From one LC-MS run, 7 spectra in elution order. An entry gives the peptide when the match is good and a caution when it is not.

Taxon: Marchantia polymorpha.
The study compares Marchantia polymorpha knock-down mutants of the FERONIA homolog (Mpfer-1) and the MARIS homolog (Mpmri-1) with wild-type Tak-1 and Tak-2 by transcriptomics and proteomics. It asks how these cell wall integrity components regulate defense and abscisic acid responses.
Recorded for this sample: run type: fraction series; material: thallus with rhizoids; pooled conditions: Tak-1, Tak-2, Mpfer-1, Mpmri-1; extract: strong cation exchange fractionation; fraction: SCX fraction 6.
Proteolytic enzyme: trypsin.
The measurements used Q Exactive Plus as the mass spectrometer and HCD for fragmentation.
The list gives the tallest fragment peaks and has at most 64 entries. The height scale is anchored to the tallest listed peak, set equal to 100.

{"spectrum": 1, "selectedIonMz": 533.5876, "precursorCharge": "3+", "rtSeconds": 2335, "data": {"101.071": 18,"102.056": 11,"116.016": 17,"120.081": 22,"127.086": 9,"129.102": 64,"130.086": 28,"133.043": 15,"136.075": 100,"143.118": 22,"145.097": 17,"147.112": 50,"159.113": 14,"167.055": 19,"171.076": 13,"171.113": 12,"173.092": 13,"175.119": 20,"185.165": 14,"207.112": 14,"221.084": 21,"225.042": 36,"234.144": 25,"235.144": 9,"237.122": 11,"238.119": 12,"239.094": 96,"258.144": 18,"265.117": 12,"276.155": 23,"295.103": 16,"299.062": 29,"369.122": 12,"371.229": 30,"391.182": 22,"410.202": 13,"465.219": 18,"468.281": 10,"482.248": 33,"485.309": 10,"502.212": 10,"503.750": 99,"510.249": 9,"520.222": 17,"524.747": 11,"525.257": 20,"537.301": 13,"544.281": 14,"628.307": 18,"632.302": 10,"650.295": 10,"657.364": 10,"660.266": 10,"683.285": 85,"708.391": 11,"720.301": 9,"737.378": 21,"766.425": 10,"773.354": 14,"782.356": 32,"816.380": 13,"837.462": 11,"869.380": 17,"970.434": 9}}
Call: KEIPC(+57.02)TSVYEDEK picked at isotope +1 (99%)
Formula: C68H108N16O26S | Intensity explained: 40%
Fragment ions: [(147.112, "y1"), (276.155, "y2"), (391.182, "y3"), (520.222, "y4"), (683.285, "y5"), (782.356, "y6"), (869.380, "y7"), (970.434, "y8"), (258.144, "b2"), (371.229, "b3"), (468.281, "b4"), (628.307, "b5"), (816.380, "b7"), (129.102, "y1-H2O"), (130.086, "y1-NH3"), (502.212, "y4-H2O"), (102.056, "imm(E)"), (133.043, "imm(C(cam))"), (136.075, "imm(Y)")]

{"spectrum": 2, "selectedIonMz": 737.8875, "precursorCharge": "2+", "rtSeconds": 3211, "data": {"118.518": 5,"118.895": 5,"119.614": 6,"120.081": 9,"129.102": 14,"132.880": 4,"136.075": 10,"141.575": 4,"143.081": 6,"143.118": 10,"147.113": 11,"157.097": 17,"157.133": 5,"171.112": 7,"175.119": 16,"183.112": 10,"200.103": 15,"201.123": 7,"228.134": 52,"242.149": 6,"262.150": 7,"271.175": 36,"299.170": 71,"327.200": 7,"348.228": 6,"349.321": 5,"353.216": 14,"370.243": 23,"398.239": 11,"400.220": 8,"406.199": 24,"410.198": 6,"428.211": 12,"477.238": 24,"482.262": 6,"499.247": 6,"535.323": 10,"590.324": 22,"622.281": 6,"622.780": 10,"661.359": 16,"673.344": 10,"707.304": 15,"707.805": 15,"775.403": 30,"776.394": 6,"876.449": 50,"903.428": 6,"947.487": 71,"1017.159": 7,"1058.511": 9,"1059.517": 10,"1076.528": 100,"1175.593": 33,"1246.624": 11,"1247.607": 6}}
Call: VGAAVEATNALAGSSR picked at isotope +1 (99%)
Formula: C60H104N20O23 | Intensity explained: 75%
Fragment ions: [(175.119, "y1"), (262.150, "y2"), (406.199, "y4"), (477.238, "y5"), (590.324, "y6"), (661.359, "y7"), (775.403, "y8"), (876.449, "y9"), (947.487, "y10"), (1076.528, "y11"), (1175.593, "y12"), (1246.624, "y13"), (157.097, "b2"), (228.134, "b3"), (299.170, "b4"), (398.239, "b5"), (1058.511, "y11-H2O"), (129.102, "a2"), (271.175, "a4"), (370.243, "a5"), (143.081, "internal-AA"), (143.118, "internal-AV-CO"), (171.112, "internal-AV"), (200.103, "internal-GAA"), (242.149, "internal-AAV"), (400.220, "internal-TNAL"), (1059.517, "y11-H2O isotope")]

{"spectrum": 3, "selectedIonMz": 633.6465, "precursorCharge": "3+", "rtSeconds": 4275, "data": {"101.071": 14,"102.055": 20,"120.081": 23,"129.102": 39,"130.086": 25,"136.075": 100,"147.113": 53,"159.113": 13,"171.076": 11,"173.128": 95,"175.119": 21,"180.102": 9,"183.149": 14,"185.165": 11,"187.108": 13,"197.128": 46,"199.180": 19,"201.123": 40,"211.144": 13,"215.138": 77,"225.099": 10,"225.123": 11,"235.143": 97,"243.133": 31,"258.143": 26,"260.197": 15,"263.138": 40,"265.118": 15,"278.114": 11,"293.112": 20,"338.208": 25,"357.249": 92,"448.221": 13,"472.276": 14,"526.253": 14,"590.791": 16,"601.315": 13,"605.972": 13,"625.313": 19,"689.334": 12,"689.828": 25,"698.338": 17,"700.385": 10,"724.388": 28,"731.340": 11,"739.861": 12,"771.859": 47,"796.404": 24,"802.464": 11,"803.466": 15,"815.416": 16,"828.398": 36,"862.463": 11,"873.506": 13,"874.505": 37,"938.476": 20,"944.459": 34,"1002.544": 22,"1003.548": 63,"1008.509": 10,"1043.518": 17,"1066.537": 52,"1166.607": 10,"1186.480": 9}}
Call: ELLM(+15.99)QSHVEDVEDPLK picked at isotope +1 (99%)
Formula: C81H132N20O30S | Intensity explained: 42%
Fragment ions: [(147.113, "y1"), (260.197, "y2"), (357.249, "y3"), (472.276, "y4"), (601.315, "y5"), (700.385, "y6"), (815.416, "y7"), (944.459, "y8"), (1043.518, "y9"), (590.791, "y10++"), (698.338, "y12++"), (771.859, "y13++"), (828.398, "y14++"), (243.133, "b2"), (129.102, "y1-H2O"), (130.086, "y1-NH3"), (625.313, "y11-H2O++"), (689.334, "y12-H2O++"), (689.828, "y12-NH3++"), (739.861, "y13-CH4SO++"), (796.404, "y14-CH4SO++"), (225.123, "b2-H2O"), (338.208, "b3-H2O"), (102.055, "a1"), (215.138, "a2"), (101.071, "imm(Q)")]

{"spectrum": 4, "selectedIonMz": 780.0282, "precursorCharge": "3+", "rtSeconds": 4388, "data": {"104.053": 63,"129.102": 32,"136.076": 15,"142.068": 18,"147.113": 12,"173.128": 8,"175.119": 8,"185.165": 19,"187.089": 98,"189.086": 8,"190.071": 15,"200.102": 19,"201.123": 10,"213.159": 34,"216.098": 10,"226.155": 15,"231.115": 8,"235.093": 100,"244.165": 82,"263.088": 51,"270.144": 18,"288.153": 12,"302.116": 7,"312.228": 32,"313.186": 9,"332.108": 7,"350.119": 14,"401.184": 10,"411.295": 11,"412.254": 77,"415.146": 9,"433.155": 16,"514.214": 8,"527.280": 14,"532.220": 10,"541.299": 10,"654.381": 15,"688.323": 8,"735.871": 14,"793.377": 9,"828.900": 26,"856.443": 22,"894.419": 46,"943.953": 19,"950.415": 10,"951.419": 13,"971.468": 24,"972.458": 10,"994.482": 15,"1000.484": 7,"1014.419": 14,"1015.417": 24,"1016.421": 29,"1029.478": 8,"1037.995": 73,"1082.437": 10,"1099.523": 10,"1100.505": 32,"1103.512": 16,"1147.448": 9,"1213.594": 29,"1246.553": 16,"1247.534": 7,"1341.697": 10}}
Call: MMSTVMADEKLEDSDIEPAPK picked at isotope +1 (99%)
Formula: C97H161N23O37S3 | Intensity explained: 64%
Fragment ions: [(147.113, "y1"), (244.165, "y2"), (412.254, "y4"), (541.299, "y5"), (654.381, "y6"), (856.443, "y8"), (971.468, "y9"), (1100.505, "y10"), (1213.594, "y11"), (1341.697, "y12"), (735.871, "y13++"), (793.377, "y14++"), (828.900, "y15++"), (894.419, "y16++"), (943.953, "y17++"), (994.482, "y18++"), (1037.995, "y19++"), (1103.512, "y20++"), (263.088, "b2"), (350.119, "b3"), (129.102, "y1-H2O"), (226.155, "y2-H2O"), (1029.478, "y19-NH3++"), (332.108, "b3-H2O"), (433.155, "b4-H2O"), (532.220, "b5-H2O"), (235.093, "a2"), (173.128, "internal-TV-CO"), (189.086, "internal-ST"), (201.123, "internal-TV"), (231.115, "internal-VM"), (270.144, "internal-STV-H2O"), (288.153, "internal-STV"), (104.053, "imm(M)")]

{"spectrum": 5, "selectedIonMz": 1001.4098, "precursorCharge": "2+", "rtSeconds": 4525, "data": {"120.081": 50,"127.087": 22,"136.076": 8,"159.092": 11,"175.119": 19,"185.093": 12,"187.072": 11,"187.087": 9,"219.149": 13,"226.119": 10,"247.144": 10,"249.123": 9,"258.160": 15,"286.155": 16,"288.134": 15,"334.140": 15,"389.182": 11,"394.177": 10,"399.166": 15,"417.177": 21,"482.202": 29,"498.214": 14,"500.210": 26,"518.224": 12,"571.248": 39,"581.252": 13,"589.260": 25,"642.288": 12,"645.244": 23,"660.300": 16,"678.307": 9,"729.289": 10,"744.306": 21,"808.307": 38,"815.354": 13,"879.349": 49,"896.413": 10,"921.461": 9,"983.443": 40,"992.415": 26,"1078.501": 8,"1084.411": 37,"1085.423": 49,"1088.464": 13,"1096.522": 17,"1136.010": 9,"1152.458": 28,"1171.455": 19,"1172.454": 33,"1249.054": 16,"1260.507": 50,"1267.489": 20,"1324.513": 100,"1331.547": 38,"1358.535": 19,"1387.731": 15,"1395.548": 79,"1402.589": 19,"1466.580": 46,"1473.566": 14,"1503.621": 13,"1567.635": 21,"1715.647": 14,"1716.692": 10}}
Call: VWGN(+0.98)ADWSPEEGYDC(+57.02)SK picked at isotope +1 (55%); alternatively VWGNADWSPEEGYDC(+57.02)SK picked at isotope +2 (15%)
Fragment ions (first sequence): [(394.177, "y3"), (729.289, "y6"), (1084.411, "y9"), (1171.455, "y10"), (1715.647, "y15"), (286.155, "b2"), (258.160, "a2"), (136.076, "imm(Y)"), (159.092, "imm(W)"), (1085.423, "y9 isotope"), (1172.454, "y10 isotope")]

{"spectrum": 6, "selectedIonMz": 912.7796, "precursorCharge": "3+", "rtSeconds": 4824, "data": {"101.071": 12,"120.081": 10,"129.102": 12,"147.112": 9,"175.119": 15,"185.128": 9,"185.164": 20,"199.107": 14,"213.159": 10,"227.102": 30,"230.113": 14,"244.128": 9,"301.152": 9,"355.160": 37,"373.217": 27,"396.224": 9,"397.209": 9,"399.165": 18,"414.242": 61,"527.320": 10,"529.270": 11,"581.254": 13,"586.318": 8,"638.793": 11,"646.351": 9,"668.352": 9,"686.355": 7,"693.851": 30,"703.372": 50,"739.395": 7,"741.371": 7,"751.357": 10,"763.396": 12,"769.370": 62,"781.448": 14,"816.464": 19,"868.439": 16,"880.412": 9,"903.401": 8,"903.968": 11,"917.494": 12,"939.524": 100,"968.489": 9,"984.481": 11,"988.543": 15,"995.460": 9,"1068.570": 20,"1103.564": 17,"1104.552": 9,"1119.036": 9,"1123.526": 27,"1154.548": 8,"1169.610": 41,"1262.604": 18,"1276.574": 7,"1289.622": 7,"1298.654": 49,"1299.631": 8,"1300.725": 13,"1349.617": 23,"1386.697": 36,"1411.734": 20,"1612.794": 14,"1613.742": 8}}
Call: KDEPDALPEQPEPWDATLGSSVPTR picked at isotope +1 (99%)
Formula: C119H183N31O43 | Intensity explained: 44%
Fragment ions: [(175.119, "y1"), (373.217, "y3"), (646.351, "y6"), (703.372, "y7"), (816.464, "y8"), (917.494, "y9"), (988.543, "y10"), (1103.564, "y11"), (1386.697, "y13"), (693.851, "y13++"), (1612.794, "y15"), (244.128, "b2"), (769.370, "b7"), (995.460, "b9"), (1123.526, "b10"), (1349.617, "b12"), (227.102, "b2-NH3"), (355.160, "b3-H2O"), (751.357, "b7-H2O"), (741.371, "a7"), (397.209, "internal-PDAL"), (399.165, "internal-PWD"), (581.254, "internal-PEQPE"), (101.071, "imm(Q)")]

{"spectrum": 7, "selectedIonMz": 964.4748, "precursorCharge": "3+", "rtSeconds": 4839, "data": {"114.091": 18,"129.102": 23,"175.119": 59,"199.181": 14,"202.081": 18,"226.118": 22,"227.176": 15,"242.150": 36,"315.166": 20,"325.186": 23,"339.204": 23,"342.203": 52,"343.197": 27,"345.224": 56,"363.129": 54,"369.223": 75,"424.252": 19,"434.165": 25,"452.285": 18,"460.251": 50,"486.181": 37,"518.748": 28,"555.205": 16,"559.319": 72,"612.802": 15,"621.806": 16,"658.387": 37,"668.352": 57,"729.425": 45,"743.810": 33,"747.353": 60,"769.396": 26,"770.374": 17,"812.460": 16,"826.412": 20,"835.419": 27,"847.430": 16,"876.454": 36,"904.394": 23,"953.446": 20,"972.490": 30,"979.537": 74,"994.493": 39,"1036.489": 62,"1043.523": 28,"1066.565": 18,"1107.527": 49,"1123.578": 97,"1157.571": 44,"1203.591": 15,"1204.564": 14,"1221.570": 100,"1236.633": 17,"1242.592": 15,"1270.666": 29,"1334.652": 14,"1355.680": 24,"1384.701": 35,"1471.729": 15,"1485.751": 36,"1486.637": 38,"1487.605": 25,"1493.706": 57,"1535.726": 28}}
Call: EGTDTSQGKPQLISNINAC(+57.02)M(+15.99)AVVDAVR picked at isotope +1 (99%)
Formula: C118H200N36O44S2 | Intensity explained: 47%
Fragment ions: [(175.119, "y1"), (345.224, "y3"), (460.251, "y4"), (559.319, "y5"), (658.387, "y6"), (729.425, "y7"), (876.454, "y8"), (1036.489, "y9"), (518.748, "y9++"), (1107.527, "y10"), (1221.570, "y11"), (1334.652, "y12"), (1535.726, "y14"), (904.394, "b9"), (1242.592, "b12"), (621.806, "b12++"), (1355.680, "b13"), (835.419, "b16++"), (812.460, "y8-CH4SO"), (972.490, "y9-CH4SO"), (1043.523, "y10-CH4SO"), (1157.571, "y11-CH4SO"), (1384.701, "y13-CH4SO"), (1471.729, "y14-CH4SO"), (486.181, "b5-H2O"), (826.412, "b16-H2O++"), (315.166, "internal-ISN"), (339.204, "internal-PQL"), (452.285, "internal-PQLI")]